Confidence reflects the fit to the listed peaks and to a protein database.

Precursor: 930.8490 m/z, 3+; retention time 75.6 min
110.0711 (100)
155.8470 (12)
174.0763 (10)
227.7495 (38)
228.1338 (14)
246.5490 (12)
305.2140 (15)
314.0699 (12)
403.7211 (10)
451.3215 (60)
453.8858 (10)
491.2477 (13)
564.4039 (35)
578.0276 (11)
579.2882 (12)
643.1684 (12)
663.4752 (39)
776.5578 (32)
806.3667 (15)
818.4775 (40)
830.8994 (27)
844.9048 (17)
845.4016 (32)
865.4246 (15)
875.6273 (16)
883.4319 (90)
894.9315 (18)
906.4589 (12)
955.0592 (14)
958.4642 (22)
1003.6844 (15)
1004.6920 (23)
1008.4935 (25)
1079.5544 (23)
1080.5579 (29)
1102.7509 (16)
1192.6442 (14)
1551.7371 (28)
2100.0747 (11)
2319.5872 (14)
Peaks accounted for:
451.3215,y1
564.4039,y2
663.4752,y3
776.5578,y4
875.6273,y5
1003.6844,y6
1102.7509,y7
883.4319,b6
1079.5544,b8
1192.6442,b9
1551.7371,b12
844.9048,b13^2
958.4642,b15^2
865.4246,b6-H2O
228.1338,int. VQ
110.0711,Imm-H
305.2140,whole tag
845.4016,b13^2 13C
1080.5579,b8 13C
Call: [+304.2071]-STSTSDPVIEDDHVQVLVLK[+304.2071]
How sure: 0.99
Alternatives: none close
Modified residues: a TMTpro tag on the N-terminus and a TMTpro tag on K20
Molecular formula: C110[13C]14H206N26[15N]4O41
Precursor error: -2.0 ppm
Bonds covered: 11 of 19
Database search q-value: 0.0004
Stretches of unproven order: S1-D6, P7-V8, E10-D12

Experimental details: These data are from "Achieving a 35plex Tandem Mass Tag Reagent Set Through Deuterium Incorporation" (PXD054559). Organism(s): Homo sapiens. Conditions of this sample: material: cells. Digested with trypsin. Method used for fragmentation: HCD.